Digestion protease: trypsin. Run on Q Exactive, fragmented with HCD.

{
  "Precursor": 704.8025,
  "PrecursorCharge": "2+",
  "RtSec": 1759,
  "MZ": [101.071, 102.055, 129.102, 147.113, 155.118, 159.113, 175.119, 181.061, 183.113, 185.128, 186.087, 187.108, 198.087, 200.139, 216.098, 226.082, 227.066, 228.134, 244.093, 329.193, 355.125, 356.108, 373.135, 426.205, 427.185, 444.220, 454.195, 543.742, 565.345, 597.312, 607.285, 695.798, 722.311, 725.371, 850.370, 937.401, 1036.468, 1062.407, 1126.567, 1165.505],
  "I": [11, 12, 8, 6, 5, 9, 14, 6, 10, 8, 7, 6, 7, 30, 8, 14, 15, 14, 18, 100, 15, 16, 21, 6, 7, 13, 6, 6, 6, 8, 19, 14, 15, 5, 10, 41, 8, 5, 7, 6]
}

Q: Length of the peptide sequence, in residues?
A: 12 residues.

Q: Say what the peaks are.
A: 175.119 (y1+ +R), 329.193 (y3+ +GP), 444.220 (y4+ +N(+0.98)), 607.285 (y5+ +Y), 722.311 (y6+ +D), 850.370 (y7+ +Q), 937.401 (y8+ +S), 1036.468 (y9+ +V), 1165.505 (y10+ +E), 244.093 (b2+ +QD), 373.135 (b3+ +E), 226.082 (b2-H2O+), 227.066 (b2-NH3+), 355.125 (b3-H2O+), 356.108 (b3-NH3+), 454.195 (b4-H2O+), 1062.407 (b9-H2O+), 101.071 (a1+), 216.098 (a2+), 695.798 (parent-H2O++), 159.113 (internal VS-CO), 187.108 (internal VS), 102.055 (immonium E)

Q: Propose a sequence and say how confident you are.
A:
1) QDEVSQDYN(+0.98)GPR - 0.99

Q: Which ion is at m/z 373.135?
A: The peak at m/z 373.135 is the ion b3+, which here means the first 3 residues (QDE), charge 1+.